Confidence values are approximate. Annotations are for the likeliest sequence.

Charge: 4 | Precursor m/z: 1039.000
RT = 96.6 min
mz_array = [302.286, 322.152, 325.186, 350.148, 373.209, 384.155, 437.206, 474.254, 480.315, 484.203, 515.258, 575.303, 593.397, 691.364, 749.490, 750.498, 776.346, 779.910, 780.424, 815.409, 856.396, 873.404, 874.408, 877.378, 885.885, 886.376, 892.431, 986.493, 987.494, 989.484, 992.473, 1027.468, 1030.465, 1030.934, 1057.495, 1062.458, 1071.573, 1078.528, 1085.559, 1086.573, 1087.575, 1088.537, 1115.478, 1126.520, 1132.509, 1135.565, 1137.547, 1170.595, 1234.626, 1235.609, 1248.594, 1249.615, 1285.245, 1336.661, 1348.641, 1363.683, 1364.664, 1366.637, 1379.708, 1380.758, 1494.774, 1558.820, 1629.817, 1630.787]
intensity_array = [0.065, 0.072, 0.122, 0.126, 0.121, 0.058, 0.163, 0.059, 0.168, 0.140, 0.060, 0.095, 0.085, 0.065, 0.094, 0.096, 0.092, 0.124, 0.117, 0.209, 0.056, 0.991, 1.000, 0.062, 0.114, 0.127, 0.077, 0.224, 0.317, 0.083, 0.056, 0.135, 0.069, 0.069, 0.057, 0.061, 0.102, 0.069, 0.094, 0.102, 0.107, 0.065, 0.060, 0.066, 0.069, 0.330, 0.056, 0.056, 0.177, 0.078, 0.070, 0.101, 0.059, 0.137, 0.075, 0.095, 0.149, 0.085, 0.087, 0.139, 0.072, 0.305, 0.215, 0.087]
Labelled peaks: 325.186 is int(PNL), 373.209 is y3, 384.155 is int(GYY), 474.254 is y4, 515.258 is b5, 575.303 is y5, 776.346 is b7, 779.910 is y15^2, 877.378 is b8, 892.431 is y8, 992.473 is y37^4, 1062.458 is b10, 1078.528 is y10, 1135.565 is y11, 1234.626 is y12, 1558.820 is y15, 1629.817 is y30-H2O^2
Interpretation: WGASLTC(+57.02)TNAM(+15.99)QTFNASGYYILQPNLVGSVM(+15.99)AVTTPEK, probable
Modifications: carbamidomethylation on C7, oxidation on M11 and oxidation on M31; Molecular formula: C182H282N46O59S3; Calculated monoisotopic mass: 4151.9642 Da; Intensity explained: 24%; Bond coverage: 13 of 37; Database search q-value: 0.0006; Protein match: Voltage dependent anion channel (VDAC, D8LG27); Location: 218-255; Precursor neutral mass: 4151.971 Da
Likely co-fragmented peptide: LGIPVIGVVDTNSNPDGVDYVIPGNDDSIR, 3+, precursor 1037.53. Ions: 480.315 is b5, 593.397 is b6, 749.490 is b8, 873.404 is y8, 1085.559 is y10

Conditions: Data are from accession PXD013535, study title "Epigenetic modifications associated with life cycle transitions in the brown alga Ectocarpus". The sample was sourced from Ectocarpus siliculosus. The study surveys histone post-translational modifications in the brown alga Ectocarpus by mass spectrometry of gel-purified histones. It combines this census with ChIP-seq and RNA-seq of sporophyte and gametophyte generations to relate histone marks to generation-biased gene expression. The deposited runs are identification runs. Experimental condition: strain: Ec32; material: histones from isolated nuclei; extract: acid-extracted histones, SDS-PAGE gel band, protease digest. Protease used: trypsin. The peptide ions were fragmented by HCD; the mass spectrometer was Q Exactive HF-X.